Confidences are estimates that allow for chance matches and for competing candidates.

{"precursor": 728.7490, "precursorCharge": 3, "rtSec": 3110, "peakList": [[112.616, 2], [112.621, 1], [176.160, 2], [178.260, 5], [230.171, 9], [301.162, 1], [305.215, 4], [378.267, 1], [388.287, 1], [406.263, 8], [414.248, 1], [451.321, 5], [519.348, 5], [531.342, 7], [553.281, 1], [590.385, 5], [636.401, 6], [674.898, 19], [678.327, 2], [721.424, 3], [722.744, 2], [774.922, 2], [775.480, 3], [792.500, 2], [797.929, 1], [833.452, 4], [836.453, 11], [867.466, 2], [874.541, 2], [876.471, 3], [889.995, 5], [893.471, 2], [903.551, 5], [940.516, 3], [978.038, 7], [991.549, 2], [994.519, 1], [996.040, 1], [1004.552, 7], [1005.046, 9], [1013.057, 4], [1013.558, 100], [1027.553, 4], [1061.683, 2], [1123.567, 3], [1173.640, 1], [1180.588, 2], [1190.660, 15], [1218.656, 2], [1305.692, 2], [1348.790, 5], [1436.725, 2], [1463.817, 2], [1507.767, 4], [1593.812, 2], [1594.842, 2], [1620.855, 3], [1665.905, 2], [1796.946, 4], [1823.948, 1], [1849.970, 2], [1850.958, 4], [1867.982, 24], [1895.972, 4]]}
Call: [TMTpro]-TIAMDGTEGLVRGQK[TMTpro]
Match confidence: secure
Next best: none
Modified residues: a TMTpro tag on the N-terminus and a TMTpro tag on K15
Molecular formula: C81[13C]14H164N22[15N]4O29S
Calculated mass: 2183.2229 Da
Matched intensity: 33%
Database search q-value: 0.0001
Precursor neutral mass: 2183.225 Da
Residues whose order the peaks leave open: L10-V11, G13-Q14
Identified fragments:
| m/z | ion |
|---|---|
| 674.898 | y10(2+) |
| 836.453 | b5 |
| 406.263 | b1 |
| 531.342 | y7(2+) |
| 636.401 | y3 |
| 590.385 | b3 |
| 451.321 | y1 |
| 889.995 | y14(2+) |
| 519.348 | b2 |
| 1348.790 | y10 |
| 833.452 | y13(2+) |
| 305.215 | cleaved tag |
| 1123.567 | b8 |
| 775.480 | y4-NH3 |
| 721.424 | b4 |
| 1665.905 | y13 |
| 1594.842 | y12 |
| 1180.588 | b9 |
| 722.744 | p-H2O(3+) |
| 1463.817 | y11 |
| 1061.683 | y7 |
| 867.466 | b14(2+) |
| 774.922 | b12(2+) |
| 893.471 | b6 |
| 874.541 | y5-NH3 |
| 792.500 | y4 |
| 378.267 | a1 |
| 797.929 | y12(2+) |
| 994.519 | b7 |

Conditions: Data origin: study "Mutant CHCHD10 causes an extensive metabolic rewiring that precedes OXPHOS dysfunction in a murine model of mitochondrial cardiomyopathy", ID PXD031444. The sample derives from Mus musculus. Sample conditions: material: heart. The enzyme used for digestion was trypsin. The instrument was Orbitrap Fusion Lumos, and the fragmentation method was HCD.